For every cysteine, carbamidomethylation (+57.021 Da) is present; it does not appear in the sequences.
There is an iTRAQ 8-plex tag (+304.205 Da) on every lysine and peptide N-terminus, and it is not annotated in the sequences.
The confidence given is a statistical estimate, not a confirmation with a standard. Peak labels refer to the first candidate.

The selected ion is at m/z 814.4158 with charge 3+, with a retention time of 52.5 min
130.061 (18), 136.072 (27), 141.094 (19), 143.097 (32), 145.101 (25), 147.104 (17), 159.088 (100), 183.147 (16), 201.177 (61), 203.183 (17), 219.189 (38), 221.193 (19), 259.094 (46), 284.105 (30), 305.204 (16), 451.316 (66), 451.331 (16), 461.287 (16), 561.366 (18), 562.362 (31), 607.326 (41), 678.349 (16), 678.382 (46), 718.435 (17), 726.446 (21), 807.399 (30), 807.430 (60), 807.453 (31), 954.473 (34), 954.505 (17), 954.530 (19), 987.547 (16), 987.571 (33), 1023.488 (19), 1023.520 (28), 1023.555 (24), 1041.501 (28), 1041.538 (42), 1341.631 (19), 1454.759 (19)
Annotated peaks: 451.32 = y1 +K, 726.45 = y3 +FQ, 987.55 = y5 +FN, 607.33 = b4, 678.38 = b5 +A, 807.43 = b6 +E, 954.47 = b7 +F, 1041.50 = b8 +S, 1341.63 = b10 +WN, 561.37 = y2-H2O, 1023.52 = b8-H2O, 159.09 = imm W
Potential peptides:
- SSGAAEFSWNIFNFQK (prob. 0.99)
Modified residues: only the fixed ones
Elemental formula: C99[13C]14H165N27[15N]2O31
Theoretical neutral mass: 2440.2637 Da
Explained intensity: 40%
Neutral mass: 2440.226 Da

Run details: Derived from Arachis hypogaea. Experimental condition: run type: fraction series; material: shell; extract: high-pH reversed-phase peptide fraction; itraq channels: mixed treatment conditions. For digestion, trypsin was used. Source instrument: TripleTOF 5600.